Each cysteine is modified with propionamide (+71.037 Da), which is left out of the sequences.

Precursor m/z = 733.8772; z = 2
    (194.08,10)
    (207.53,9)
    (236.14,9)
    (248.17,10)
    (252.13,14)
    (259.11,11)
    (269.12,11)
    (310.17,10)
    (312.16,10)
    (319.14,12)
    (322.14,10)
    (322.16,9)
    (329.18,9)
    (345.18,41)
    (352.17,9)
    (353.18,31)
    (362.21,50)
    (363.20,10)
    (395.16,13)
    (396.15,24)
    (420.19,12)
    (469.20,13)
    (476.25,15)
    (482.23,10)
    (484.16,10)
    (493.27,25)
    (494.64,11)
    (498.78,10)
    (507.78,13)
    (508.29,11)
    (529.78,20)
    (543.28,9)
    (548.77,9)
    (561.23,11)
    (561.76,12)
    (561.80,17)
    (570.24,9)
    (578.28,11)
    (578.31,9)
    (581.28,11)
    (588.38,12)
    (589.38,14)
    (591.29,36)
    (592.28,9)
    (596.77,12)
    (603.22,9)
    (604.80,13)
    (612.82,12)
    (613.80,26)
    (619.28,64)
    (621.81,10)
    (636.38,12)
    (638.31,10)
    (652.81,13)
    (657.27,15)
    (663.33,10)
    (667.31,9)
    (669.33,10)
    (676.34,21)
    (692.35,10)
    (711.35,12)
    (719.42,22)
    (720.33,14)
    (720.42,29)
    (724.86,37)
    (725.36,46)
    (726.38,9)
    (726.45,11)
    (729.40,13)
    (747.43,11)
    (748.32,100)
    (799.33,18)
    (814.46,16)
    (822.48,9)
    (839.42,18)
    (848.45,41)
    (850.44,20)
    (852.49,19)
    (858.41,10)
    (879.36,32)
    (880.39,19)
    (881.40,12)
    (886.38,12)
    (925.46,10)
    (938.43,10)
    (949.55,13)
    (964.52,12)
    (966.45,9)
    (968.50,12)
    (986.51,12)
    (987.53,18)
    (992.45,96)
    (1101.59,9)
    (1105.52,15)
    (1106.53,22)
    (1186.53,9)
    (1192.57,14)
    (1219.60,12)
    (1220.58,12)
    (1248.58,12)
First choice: [-17.0265]-QLQEHEMLLNTK (prob. 99%)
PTMs: cyclisation to pyroglutamate on the N-terminus | Elemental formula: C63H103N17O21S | Error: +11.1 ppm | Explained intensity: 44% | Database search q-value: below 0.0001 | Measured neutral mass: 1465.740 Da | Order taken from the database: Q1-L2, T11-K12
Fragment annotation: 345.18 is y3-NH3, 353.18 is b3, 362.21 is y3, 396.15 is int. EHE, 482.23 is b4, 493.27 is y8++, 548.77 is y9-H2O++, 588.38 is y5, 591.29 is a5, 612.82 is y10-H2O++, 619.28 is b5, 621.81 is y10++, 719.42 is y6, 720.33 is a6, 724.86 is precursor-H2O++, 725.36 is precursor-NH3++, 748.32 is b6, 848.45 is y7, 879.36 is b7, 968.50 is y8-NH3, 992.45 is b8, 1105.52 is b9, 1219.60 is b10

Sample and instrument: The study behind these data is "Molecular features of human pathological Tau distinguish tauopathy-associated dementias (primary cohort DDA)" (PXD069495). The specimen is from Homo sapiens. The sample: material: cerebral cortex; clinical group: Alzheimer disease; extract: sarkosyl-insoluble fraction. The digestion used trypsin. Acquisition was done on timsTOF Pro.